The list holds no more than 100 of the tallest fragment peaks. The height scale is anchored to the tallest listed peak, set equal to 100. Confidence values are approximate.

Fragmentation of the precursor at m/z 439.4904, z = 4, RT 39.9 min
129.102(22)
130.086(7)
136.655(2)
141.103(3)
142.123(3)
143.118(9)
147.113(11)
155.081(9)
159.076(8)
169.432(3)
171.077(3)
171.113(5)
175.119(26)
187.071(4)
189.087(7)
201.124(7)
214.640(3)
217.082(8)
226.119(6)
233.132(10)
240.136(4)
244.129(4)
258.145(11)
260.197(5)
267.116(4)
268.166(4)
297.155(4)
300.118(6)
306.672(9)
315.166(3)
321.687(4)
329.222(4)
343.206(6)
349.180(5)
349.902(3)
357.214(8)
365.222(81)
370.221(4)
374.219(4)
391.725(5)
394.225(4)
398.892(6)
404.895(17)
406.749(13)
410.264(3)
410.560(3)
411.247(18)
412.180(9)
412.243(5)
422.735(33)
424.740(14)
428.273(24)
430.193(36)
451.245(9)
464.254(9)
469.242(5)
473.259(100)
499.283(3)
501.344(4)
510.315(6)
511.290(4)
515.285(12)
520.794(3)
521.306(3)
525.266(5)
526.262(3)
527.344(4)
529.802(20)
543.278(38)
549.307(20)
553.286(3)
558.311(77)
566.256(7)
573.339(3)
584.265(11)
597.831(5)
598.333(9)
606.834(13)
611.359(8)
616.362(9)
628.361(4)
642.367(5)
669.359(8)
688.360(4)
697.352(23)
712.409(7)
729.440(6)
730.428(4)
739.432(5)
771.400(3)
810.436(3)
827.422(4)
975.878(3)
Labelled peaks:
143.118: int(GL-CO)
155.081: int(PG)
159.076: a2
171.113: int(GL)
175.119: y1
187.071: b2
189.087: int(TD-CO)
201.124: int(TV)
214.640: y3^2
217.082: int(TD)
240.136: int(EK-H2O)
244.129: int(KD)
258.145: int(EK)
268.166: int(IPG)
297.155: b3-H2O
315.166: b3
349.180: b7^2
357.214: int(KDI)
365.222: y6^2
404.895: y11^3
410.264: y3-H2O
411.247: y3-NH3
412.180: b4-H2O
422.735: y7^2
428.273: y3
430.193: b4
464.254: y8-H2O^2
473.259: y8^2
510.315: y4-NH3
515.285: a5
520.794: y9-H2O^2
525.266: b5-H2O
527.344: y4
529.802: y9^2
543.278: b5
549.307: y10-H2O^2
558.311: y10^2
597.831: y11-H2O^2
606.834: y11^2
611.359: y5-NH3
669.359: a7
697.352: b7
712.409: y6-NH3
729.440: y6
810.436: b8
Hits:
- GEKDIPGLTDTTVPRR, 0.99
PTMs: none
Mass error: +0.1 ppm
Intensity explained: 72%
Protein: Small ribosomal subunit protein eS6 (Rps6, P62754)
Protein positions: 117-132
Species: Mus musculus
Observed mass: 1753.932 Da
Order taken from the database: G1-E2, P14-R15

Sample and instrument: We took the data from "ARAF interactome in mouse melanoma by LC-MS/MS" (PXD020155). The analysed material came from Mus musculus. Experimental condition: strain: NRAS-mutated mouse melanoma cells; material: cultured melanoma cells; medium: HAM F-12 with 10% fetal bovine serum; extract: anti-ARAF immunoprecipitation, on-bead tryptic digest. Peptides were generated by digestion with trypsin. Instrument: Q Exactive HF-X; fragmentation: HCD.